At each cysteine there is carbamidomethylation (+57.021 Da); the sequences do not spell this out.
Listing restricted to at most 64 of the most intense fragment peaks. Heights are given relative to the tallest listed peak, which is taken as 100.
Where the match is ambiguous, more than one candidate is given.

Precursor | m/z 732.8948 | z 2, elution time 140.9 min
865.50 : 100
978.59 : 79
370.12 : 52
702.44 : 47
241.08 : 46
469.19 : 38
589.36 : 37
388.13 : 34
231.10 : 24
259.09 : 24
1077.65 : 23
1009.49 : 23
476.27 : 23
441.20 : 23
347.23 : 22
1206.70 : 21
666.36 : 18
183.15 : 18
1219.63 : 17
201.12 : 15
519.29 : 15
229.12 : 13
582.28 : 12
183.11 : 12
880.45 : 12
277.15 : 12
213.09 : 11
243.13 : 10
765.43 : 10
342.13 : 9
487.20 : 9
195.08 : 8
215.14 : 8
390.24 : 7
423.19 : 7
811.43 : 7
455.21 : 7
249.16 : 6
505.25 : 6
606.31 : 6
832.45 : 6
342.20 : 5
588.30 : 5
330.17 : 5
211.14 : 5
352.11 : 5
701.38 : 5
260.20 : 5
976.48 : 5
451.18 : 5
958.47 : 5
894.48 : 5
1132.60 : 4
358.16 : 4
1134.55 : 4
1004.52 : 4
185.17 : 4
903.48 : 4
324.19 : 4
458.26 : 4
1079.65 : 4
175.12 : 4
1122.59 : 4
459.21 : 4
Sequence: EEEVLYIIESLK
Conf.: firm
Modifications: none
Chemical formula: C67H109N13O23
Monoisotopic mass: 1463.7759 Da
Matched intensity: 72%
Bonds covered: 9 of 11
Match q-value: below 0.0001
Precursor neutral mass: 1463.775 Da
Annotation: 183.11 SL-H2O internal; 201.12 SL internal; 215.14 IE-CO internal; 229.12 EV internal; 231.10 a2; 241.08 b2-H2O; 243.13 IE internal; 249.16 LY-CO internal; 259.09 b2; 260.20 y2; 277.15 LY internal; 324.19 EVL-H2O internal; 330.17 IES internal; 342.20 EVL internal; 347.23 y3; 358.16 EEV internal; 370.12 b3-H2O; 388.13 b3; 390.24 LYI internal; 458.26 y4-H2O; 459.21 a4; 469.19 b4-H2O; 476.27 y4; 487.20 b4; 582.28 b5-H2O; 589.36 y5; 702.44 y6; 865.50 y7; 978.59 y8; 1077.65 y9; 1206.70 y10

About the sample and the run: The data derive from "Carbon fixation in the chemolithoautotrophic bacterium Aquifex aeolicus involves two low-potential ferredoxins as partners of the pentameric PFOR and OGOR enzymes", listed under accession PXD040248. The sample derives from Aquifex aeolicus. Sample conditions: strain: VF5; material: cells; medium: SME mineral medium with thiosulfate under H2/CO2; time: late exponential phase; extract: total protein extract (5% SDS), S-Trap digestion. The digesting enzyme was trypsin. Fragmentation was carried out by HCD, with Q Exactive as the instrument.